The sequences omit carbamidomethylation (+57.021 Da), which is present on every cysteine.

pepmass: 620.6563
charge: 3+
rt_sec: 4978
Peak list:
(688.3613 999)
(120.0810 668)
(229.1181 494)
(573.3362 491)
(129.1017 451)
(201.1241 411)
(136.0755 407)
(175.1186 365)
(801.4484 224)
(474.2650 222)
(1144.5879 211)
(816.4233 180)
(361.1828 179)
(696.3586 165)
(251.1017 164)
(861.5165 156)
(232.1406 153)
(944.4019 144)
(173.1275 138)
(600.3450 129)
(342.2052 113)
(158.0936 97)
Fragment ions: [(175.1186, "y1"), (232.1406, "y2"), (361.1828, "y3"), (474.2650, "y4"), (573.3362, "y5"), (688.3613, "y6"), (801.4484, "y7"), (1144.5879, "y11"), (816.4233, "y15(2+)"), (229.1181, "b2"), (342.2052, "b3"), (158.0936, "y1-NH3"), (201.1241, "a2")]
Rank 1: LDLMDKGTNALDVLEGR, 0.99
Mods: none; Theoretical neutral mass: 1858.9459 Da; Explained intensity: 63%; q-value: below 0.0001

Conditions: Sample: Solanum lycopersicum. The sample: strain: Micro-Tom; material: stamens from 10 mm floral buds. The proteins were cleaved with trypsin. MS used: Q Exactive.